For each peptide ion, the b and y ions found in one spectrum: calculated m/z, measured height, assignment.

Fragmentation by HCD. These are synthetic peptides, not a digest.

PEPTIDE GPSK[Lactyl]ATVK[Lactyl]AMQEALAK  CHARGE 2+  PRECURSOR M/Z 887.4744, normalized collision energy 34
147.113;1.00 [y1+] 155.081;0.41 [b2+] 218.150;0.44 [y2+] 242.114;0.14 [b3+] 331.234;0.18 [y3+] 402.271;0.26 [y4+]
442.230;0.37 [b4+] 513.267;0.23 [b5+] 531.314;0.22 [y5+] 659.372;0.18 [y6+] 790.413;0.23 [y7+] 861.450;0.36 [y8+]
1061.566;0.36 [y9+] 1160.634;0.19 [y10+] 1261.682;0.29 [y11+] 1332.719;0.22 [y12+]

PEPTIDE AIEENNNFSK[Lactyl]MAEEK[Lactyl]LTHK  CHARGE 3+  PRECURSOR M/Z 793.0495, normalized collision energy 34
147.113;0.20 [y1+] 185.128;0.75 [b2+] 284.172;0.32 [y2+] 314.171;0.17 [b3+] 385.219;0.39 [y3+] 414.235;0.05 [y6++]
498.303;0.18 [y4+] 514.275;0.08 [y8++] 579.795;0.12 [y9++] 671.299;0.06 [b6+] 679.853;0.08 [y10++] 698.420;0.27 [y5+]
723.369;0.14 [y11++] 796.903;0.10 [y12++] 827.462;0.40 [y6+] 853.925;0.11 [y13++] 910.946;0.07 [y14++] 932.411;0.06 [b8+]
956.505;0.49 [y7+] 967.967;0.05 [y15++] 1027.542;0.82 [y8+] 1032.489;0.09 [y16++] 1097.010;0.09 [y17++] 1158.582;1.00 [y9+]
1445.730;0.58 [y11+] 1592.799;0.16 [y12+] 1706.842;0.05 [y13+]

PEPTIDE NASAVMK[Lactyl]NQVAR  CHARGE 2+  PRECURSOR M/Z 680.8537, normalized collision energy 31
175.119;0.18 [y1+] 186.087;0.71 [b2+] 246.156;0.18 [y2+] 273.119;0.09 [b3+] 344.156;0.21 [b4+] 345.224;0.08 [y3+]
443.225;0.16 [b5+] 459.745;0.07 [y7++] 473.283;0.05 [y4+] 509.279;0.03 [y8++] 574.265;0.02 [b6+] 587.326;0.37 [y5+]
774.381;0.02 [b7+] 787.442;0.48 [y6+] 888.424;0.01 [b8+] 918.483;1.00 [y7+] 1017.551;0.53 [y8+] 1088.588;0.43 [y9+]
1175.620;0.46 [y10+] 1186.589;0.01 [b11+] 1246.657;0.01 [y11+]

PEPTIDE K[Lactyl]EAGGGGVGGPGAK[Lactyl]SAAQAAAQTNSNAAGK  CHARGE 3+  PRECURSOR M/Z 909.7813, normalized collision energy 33
147.113;0.19 [y1+] 204.134;0.47 [y2+] 275.171;0.42 [y3+] 330.166;0.35 [b2+] 331.167;0.06 [y7++] 346.208;0.21 [y4+]
393.193;0.03 [b9++] 401.203;0.34 [b3+] 458.225;0.14 [b4+] 460.251;0.22 [y5+] 470.230;0.05 [b11++] 498.741;0.07 [b12++]
515.246;0.06 [b5+] 534.259;0.05 [b13++] 547.283;0.25 [y6+] 552.276;0.07 [y12++] 572.267;0.11 [b6+] 629.289;0.16 [b7+]
634.318;0.13 [b14++] 661.326;0.40 [y7+] 677.833;0.04 [b15++] 728.357;0.42 [b8+] 730.858;0.03 [y16++] 748.871;0.04 [b17++]
762.374;0.79 [y8+] 785.379;0.21 [b9+] 842.400;0.37 [b10+] 848.418;0.21 [b19++] 890.433;0.55 [y9+] 939.453;0.06 [b11+]
943.472;0.09 [y20++] 961.470;0.88 [y10+] 996.474;0.17 [b12+] 1032.507;1.00 [y11+] 1067.512;0.54 [b13+] 1078.538;0.04 [y24++]
1103.544;0.67 [y12+] 1134.546;0.09 [b25++] 1231.603;0.27 [y13+] 1267.628;0.21 [b14+] 1302.640;0.22 [y14+] 1354.660;0.06 [b15+]
1373.677;0.15 [y15+] 1425.697;0.08 [b16+] 1460.709;0.18 [y16+] 1496.734;0.05 [b17+]

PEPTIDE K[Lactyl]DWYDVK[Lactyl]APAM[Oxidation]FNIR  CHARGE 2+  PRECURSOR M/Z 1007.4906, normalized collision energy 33
175.119;0.25 [y1+] 288.203;0.08 [y2+] 316.150;0.95 [b2+] 402.246;0.09 [y3+] 502.230;1.00 [b3+] 549.314;0.14 [y4+]
665.293;0.13 [b4+] 696.350;0.04 [y5+] 767.387;0.07 [y6+] 780.320;0.25 [b5+] 864.440;1.00 [y7+] 879.388;0.09 [b6+]
920.435;0.02 [b14++] 935.477;0.68 [y8+] 1079.504;0.03 [b7+] 1135.593;0.61 [y9+] 1234.661;0.17 [y10+] 1349.688;0.30 [y11+]
1512.752;0.12 [y12+] 1698.831;0.04 [y13+] 1813.858;0.02 [y14+]

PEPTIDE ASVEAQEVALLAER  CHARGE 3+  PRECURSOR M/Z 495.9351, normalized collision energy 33
159.076;0.12 [b2+] 175.119;0.74 [y1+] 304.162;0.12 [y2+] 375.199;0.69 [y3+] 387.187;0.13 [b4+] 458.225;0.14 [b5+]
488.283;0.89 [y4+] 601.367;0.60 [y5+] 672.404;1.00 [y6+] 715.326;0.17 [b7+] 771.472;0.13 [y7+] 900.515;0.17 [y8+]

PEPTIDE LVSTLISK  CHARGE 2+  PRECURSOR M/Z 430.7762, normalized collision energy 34
147.113;0.28 [y1+] 213.160;0.44 [b2+] 234.145;0.75 [y2+] 300.192;0.02 [b3+] 347.229;0.44 [y3+] 374.234;0.01 [y7++]
401.239;0.08 [b4+] 460.313;0.18 [y4+] 561.361;0.12 [y5+] 648.393;1.00 [y6+] 747.461;0.16 [y7+]

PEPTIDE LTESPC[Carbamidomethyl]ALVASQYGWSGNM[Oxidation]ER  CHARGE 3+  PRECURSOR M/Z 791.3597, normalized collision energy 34
175.119;0.23 [y1+] 215.139;0.24 [b2+] 304.162;0.08 [y2+] 431.214;0.07 [b4+] 448.190;0.04 [y7++] 451.197;0.05 [y3+]
565.240;0.09 [y4+] 622.261;0.52 [y5+] 622.262;0.52 [y10++] 709.293;1.00 [y6+] 895.373;0.37 [y7+] 952.394;0.85 [y8+]
1115.458;0.46 [y9+] 1243.516;0.07 [y10+] 1330.548;0.10 [y11+] 1401.585;0.14 [y12+] 1500.654;0.04 [y13+]

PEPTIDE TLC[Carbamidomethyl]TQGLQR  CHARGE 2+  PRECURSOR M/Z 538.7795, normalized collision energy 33
175.119;0.12 [y1+] 215.139;0.16 [b2+] 303.178;0.15 [y2+] 351.698;0.01 [y6++] 375.170;0.04 [b3+] 416.262;0.03 [y3+]
431.714;0.07 [y7++] 473.283;0.24 [y4+] 488.256;0.01 [y8++] 601.342;0.21 [y5+] 661.297;0.01 [b6+] 702.389;0.45 [y6+]
862.420;1.00 [y7+] 975.504;0.02 [y8+]

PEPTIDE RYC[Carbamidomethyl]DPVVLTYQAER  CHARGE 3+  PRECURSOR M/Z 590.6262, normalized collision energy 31
175.119;0.90 [y1+] 188.103;0.02 [y3++] 240.605;0.01 [b3++] 252.132;0.14 [y4++] 304.162;0.10 [y2+] 320.172;0.10 [b2+]
333.664;0.08 [y5++] 346.645;0.19 [b5++] 375.199;0.26 [y3+] 396.179;0.24 [b6++] 440.730;0.06 [y7++] 445.713;0.15 [b7++]
502.255;0.12 [b8++] 503.257;0.36 [y4+] 595.229;0.97 [b4+] 666.321;0.43 [y5+] 692.282;0.83 [b5+] 767.368;1.00 [y6+]
791.350;1.00 [b6+] 798.380;0.02 [b13++] 880.452;0.83 [y7+] 890.419;0.52 [b7+] 979.521;0.44 [y8+] 1003.503;0.03 [b8+]
1104.551;0.01 [b9+]

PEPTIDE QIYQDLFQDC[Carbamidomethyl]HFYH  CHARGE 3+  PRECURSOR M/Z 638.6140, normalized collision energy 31
156.077;1.00 [y1+] 242.150;0.26 [b2+] 302.137;0.11 [y4++] 319.140;0.15 [y2+] 405.213;0.08 [b3+] 439.666;0.10 [y6++]
466.208;0.29 [y3+] 503.695;0.04 [y7++] 577.230;0.33 [y8++] 603.267;0.25 [y4+] 633.772;0.06 [y9++] 691.285;0.11 [y10++]
763.298;0.27 [y5+] 836.846;0.05 [y12++] 878.325;0.24 [y6+] 893.388;0.02 [y13++] 908.451;0.05 [b7+] 1006.384;0.19 [y7+]
1153.452;0.14 [y8+] 1381.563;0.09 [y10+]

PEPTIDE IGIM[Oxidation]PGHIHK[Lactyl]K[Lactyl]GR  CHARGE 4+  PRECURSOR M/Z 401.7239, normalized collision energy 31
171.113;0.45 [b2+] 175.119;0.67 [y1+] 232.140;0.13 [y2+] 316.690;0.05 [y4++] 340.530;0.07 [y7+++] 385.219;0.40 [y5++]
391.888;0.05 [y9+++] 432.257;0.06 [y3+] 440.900;0.06 [y10+++] 441.761;0.01 [y6++] 458.252;0.07 [b11+++] 497.601;0.07 [y12+++]
510.291;0.12 [y7++] 538.802;0.12 [y8++] 587.328;1.00 [y9++] 660.846;0.27 [y10++] 769.432;0.16 [y5+] 835.449;0.01 [b8+]
882.516;0.05 [y6+] 1019.574;0.02 [y7+]

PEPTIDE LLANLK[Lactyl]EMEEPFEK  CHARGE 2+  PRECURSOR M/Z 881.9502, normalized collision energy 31
147.113;0.21 [y1+] 227.175;0.70 [b2+] 276.155;0.19 [y2+] 298.213;0.10 [b3+] 412.255;0.41 [b4+] 423.224;0.09 [y3+]
519.726;0.02 [y8++] 520.277;1.00 [y4+] 525.340;0.09 [b5+] 649.319;0.23 [y5+] 676.326;0.02 [y10++] 725.456;0.02 [b6+]
733.348;0.05 [y11++] 778.362;0.26 [y6+] 854.498;0.05 [b7+] 909.402;0.20 [y7+] 985.539;0.01 [b8+] 1038.445;0.45 [y8+]
1238.561;0.43 [y9+] 1243.624;0.04 [b10+] 1351.645;0.12 [y10+] 1465.688;0.14 [y11+] 1536.725;0.18 [y12+] 1649.809;0.01 [y13+]

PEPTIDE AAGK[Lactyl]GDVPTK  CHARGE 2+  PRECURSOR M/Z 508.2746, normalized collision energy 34
143.081;0.28 [b2+] 147.113;0.16 [y1+] 200.103;0.05 [b3+] 248.160;0.13 [y2+] 345.213;1.00 [y3+] 400.219;0.03 [b4+]
408.727;0.16 [y7++] 437.237;0.12 [y8++] 444.282;0.38 [y4+] 472.756;0.05 [y9++] 559.309;0.05 [y5+] 616.330;0.87 [y6+]
671.336;0.04 [b7+] 816.446;0.11 [y7+] 873.468;0.54 [y8+] 944.505;0.04 [y9+]